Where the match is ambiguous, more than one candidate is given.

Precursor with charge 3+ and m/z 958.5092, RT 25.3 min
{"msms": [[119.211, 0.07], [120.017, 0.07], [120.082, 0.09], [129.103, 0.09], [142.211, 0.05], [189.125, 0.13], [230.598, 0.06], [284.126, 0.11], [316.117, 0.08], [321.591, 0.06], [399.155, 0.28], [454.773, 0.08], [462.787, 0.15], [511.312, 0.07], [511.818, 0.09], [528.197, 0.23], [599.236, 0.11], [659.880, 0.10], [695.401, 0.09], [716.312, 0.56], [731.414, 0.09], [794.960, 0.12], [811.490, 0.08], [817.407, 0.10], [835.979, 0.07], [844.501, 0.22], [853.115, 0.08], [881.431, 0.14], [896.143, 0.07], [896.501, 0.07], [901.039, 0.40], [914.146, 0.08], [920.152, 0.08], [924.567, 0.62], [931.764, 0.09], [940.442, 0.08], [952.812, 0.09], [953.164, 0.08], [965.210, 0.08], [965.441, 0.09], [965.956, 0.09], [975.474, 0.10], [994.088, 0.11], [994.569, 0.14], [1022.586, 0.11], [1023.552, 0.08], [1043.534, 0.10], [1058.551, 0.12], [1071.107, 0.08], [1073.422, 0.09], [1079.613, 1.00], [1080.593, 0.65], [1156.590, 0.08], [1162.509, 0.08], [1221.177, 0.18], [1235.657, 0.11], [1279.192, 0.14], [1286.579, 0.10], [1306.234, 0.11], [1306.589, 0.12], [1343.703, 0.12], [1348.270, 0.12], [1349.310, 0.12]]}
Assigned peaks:
* 189.13 = y2
* 284.13 = PGE internal
* 316.12 = DEA internal
* 399.16 = PGED internal
* 462.79 = b8^2
* 511.31 = b9^2
* 511.82 = b9^2 iso1
* 528.20 = PGEDE internal
* 599.24 = PGEDEA internal
* 659.88 = b12^2
* 695.40 = b13^2
* 716.31 = y7
* 794.96 = b15^2
* 811.49 = b7
* 835.98 = b16-NH3^2
* 844.50 = b16^2
* 901.04 = b17^2
* 924.57 = b8
* 952.81 = precursor-NH3^3
* 975.47 = y20^2
* 994.09 = b19^2
* 1022.59 = b20^2
* 1071.11 = b21-NH3^2
* 1073.42 = y11
* 1079.61 = b21^2
* 1221.18 = b24^2
Interpretation: KLRGVEQLPPAEAAKVIGEGNPGEDEAV (90%)
Modified residues: none
Chemical formula: C124H205N35O43
Mass error: +4.4 ppm
Protein match: DNA recombination RmuC (DEACI_4032, A0A8S0WA76)
Position in protein: 403-430
Protein's organism: Acididesulfobacillus acetoxydans
Observed mass: 2872.506 Da
Residues whose order the peaks leave open: K1-Q7, P10-E12, A14-K15, G18-E19, P22-E24, D25-E26, A27-V28

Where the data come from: Origin (species): Acididesulfobacillus acetoxydans. Experimental condition: strain: DSM 29876; material: cells; medium: anoxic basal medium with glycerol and yeast extract; time: mid-exponential phase; treatment: sulfate as electron acceptor (20 mM sulfate). Peptides were produced with trypsin as the protease. Measured on Orbitrap Exploris 480 (HCD).